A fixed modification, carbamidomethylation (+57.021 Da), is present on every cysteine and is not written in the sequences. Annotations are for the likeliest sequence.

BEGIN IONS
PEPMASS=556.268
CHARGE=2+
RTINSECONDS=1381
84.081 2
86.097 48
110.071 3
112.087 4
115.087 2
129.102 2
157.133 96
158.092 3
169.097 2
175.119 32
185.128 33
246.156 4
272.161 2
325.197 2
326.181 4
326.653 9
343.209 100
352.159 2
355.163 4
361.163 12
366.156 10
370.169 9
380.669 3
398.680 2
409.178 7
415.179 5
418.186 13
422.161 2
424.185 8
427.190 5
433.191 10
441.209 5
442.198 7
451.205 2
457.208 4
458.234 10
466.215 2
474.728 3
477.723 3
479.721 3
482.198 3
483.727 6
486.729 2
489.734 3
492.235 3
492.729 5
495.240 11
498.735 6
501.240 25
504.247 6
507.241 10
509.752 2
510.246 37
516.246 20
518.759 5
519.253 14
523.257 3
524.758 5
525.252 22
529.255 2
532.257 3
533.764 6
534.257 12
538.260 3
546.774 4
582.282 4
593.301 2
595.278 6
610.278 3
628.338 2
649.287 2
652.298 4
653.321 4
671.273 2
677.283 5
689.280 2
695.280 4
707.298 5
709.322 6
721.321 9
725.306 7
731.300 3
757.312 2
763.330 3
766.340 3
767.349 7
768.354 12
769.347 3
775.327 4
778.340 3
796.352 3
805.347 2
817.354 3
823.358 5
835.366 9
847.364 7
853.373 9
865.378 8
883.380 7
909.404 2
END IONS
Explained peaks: 175.12: y1 +R; 246.16: y2 +A; 343.21: y3 +P; 482.20: y4 +D[+23.9581]; 595.28: y5 +L; 652.30: y6 +G; 326.65: y6^2; 370.17: y7^2 +S; 185.13: b2 +AL; 272.16: b3 +S; 158.09: y1-17; 325.20: y3-18; 326.18: y3-17; 721.32: y7-18; 361.16: y7-18^2; 823.36: y8-17; 909.40: y9-18; 157.13: a2; 169.10: int PA; 86.10: immonium L/I; 112.09: immonium R-17
Peptide call: ALSTSGLDPAR with an aluminium ion in place of three protons (+23.958 Da) (unlocalised) [90%]
Source protein: Soluble lytic murein transglycosylase SdpA (sdpA, A0A0H3C7P1)
Location: 130-140
Precursor neutral mass: 1110.521 Da

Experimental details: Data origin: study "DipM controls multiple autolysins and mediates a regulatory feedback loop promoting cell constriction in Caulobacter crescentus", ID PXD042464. Sampled organism(s): Caulobacter vibrioides. The study maps protein interaction partners of the cell-division regulator DipM and its autolysin targets in Caulobacter crescentus by crosslinking co-immunoprecipitation and mass spectrometry. These runs belong to the SdpA-FLAG bait experiment, in which the FLAG-tagged lytic transglycosylase SdpA is compared with an untagged SdpA control strain. Conditions of this sample: strain: NA1000 derivative; material: cells; extract: anti-FLAG co-immunoprecipitation after formaldehyde crosslinking. The enzyme used for digestion was trypsin. Mass spectrometer: Q Exactive Plus. Fragmentation method: HCD.